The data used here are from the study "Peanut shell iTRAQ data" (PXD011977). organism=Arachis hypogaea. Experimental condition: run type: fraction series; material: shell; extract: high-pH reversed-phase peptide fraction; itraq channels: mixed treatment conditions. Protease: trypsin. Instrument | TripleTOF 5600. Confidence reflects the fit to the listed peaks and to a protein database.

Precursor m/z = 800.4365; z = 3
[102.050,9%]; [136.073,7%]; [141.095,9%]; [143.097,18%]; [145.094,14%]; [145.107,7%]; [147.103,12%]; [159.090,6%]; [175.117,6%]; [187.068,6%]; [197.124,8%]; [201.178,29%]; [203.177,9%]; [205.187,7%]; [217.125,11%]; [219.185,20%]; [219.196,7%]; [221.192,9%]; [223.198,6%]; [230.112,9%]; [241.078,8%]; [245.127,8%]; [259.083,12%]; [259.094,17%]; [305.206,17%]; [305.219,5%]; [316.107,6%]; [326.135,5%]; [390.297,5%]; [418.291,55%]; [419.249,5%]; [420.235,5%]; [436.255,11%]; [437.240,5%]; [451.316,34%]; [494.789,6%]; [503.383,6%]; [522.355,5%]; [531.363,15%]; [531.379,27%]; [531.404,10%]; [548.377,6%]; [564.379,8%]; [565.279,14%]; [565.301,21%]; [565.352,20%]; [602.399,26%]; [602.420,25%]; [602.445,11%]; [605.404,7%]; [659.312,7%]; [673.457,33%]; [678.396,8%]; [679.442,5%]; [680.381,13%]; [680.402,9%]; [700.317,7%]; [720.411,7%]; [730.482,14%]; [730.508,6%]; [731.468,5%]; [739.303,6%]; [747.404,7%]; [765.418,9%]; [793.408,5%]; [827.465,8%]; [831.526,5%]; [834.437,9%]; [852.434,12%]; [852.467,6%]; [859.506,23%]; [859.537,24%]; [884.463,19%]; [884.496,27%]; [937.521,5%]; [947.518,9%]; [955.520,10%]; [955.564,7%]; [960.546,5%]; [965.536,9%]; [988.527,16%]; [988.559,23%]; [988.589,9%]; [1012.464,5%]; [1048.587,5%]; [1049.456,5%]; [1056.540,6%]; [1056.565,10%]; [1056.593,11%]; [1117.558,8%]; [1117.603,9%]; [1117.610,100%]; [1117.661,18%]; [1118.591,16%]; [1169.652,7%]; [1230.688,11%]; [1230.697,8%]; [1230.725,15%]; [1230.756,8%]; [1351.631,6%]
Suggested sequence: [iTRAQ8plex]-LLAAGEEEIITAGFDNK[iTRAQ8plex] (confident)
Modified residues: an iTRAQ 8-plex tag on the N-terminus and an iTRAQ 8-plex tag on K17
Chemical formula: C93[13C]14H175N25[15N]2O34
Monoisotopic mass: 2398.3205 Da
Share of listed intensity explained: 30%
Backbone bonds with an ion: 16 of 16
Observed mass: 2398.288 Da
Stretches of unproven order: none
Ions assigned:
451.32 → y1
565.35 → y2
680.38 → y3
827.47 → y4
884.46 → y5
955.52 → y6
1056.57 → y7
1169.65 → y8
418.29 → b1
531.38 → b2
602.42 → b3
673.46 → b4
730.48 → b5
859.51 → b6
988.56 → b7
1117.60 → b8
1230.69 → b9
937.52 → y6-H2O
390.30 → a1
503.38 → a2
831.53 → a6
230.11 → int. TAG